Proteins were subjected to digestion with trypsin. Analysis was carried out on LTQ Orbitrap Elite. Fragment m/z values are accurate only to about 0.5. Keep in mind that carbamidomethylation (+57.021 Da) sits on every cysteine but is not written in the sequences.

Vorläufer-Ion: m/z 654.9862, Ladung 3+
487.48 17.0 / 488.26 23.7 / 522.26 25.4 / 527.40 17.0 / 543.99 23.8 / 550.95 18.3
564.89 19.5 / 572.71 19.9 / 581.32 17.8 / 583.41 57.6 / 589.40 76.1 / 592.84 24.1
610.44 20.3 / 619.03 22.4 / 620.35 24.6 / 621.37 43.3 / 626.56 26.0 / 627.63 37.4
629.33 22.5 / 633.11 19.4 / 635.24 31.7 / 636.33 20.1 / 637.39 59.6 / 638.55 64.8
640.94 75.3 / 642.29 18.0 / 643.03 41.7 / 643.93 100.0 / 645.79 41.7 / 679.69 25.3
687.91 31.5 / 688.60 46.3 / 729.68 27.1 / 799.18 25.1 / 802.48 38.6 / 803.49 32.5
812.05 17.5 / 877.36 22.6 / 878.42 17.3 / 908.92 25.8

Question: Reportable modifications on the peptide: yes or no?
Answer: Yes, the following: carbamylation on K9.

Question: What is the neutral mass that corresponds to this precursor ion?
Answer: The neutral mass is 1961.937 Da, from (m/z − 1.00728) × 3.

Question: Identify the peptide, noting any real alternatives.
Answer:
1. CSELEEELK[+43.0058]NVTNNLK (confidence 90%)

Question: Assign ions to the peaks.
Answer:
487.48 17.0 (y8 2+) / 488.26 23.7 (y4) / 522.26 25.4 (none) / 527.40 17.0 (none) / 543.99 23.8 (y9 2+) / 550.95 18.3 (none)
564.89 19.5 (none) / 572.71 19.9 (none) / 581.32 17.8 (b9 2+) / 583.41 57.6 (none) / 589.40 76.1 (y5) / 592.84 24.1 (none)
610.44 20.3 (none) / 619.03 22.4 (none) / 620.35 24.6 (none) / 621.37 43.3 (none) / 626.56 26.0 (none) / 627.63 37.4 (none)
629.33 22.5 (none) / 633.11 19.4 (none) / 635.24 31.7 (none) / 636.33 20.1 (none) / 637.39 59.6 (none) / 638.55 64.8 (b10 2+)
640.94 75.3 (none) / 642.29 18.0 (none) / 643.03 41.7 (none) / 643.93 100.0 (none) / 645.79 41.7 (none) / 679.69 25.3 (none)
687.91 31.5 (b11 2+) / 688.60 46.3 (y6) / 729.68 27.1 (none) / 799.18 25.1 (none) / 802.48 38.6 (y7) / 803.49 32.5 (none)
812.05 17.5 (none) / 877.36 22.6 (b7) / 878.42 17.3 (none) / 908.92 25.8 (b15 2+)

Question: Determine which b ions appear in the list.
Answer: b7, b9, b10, b11 and b15.

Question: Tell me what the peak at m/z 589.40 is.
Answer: The ion at m/z 589.40 is y5, corresponding to the last 5 residues (TNNLK), charge 1+.

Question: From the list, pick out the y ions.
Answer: y4, y5, y6, y7, y8 and y9.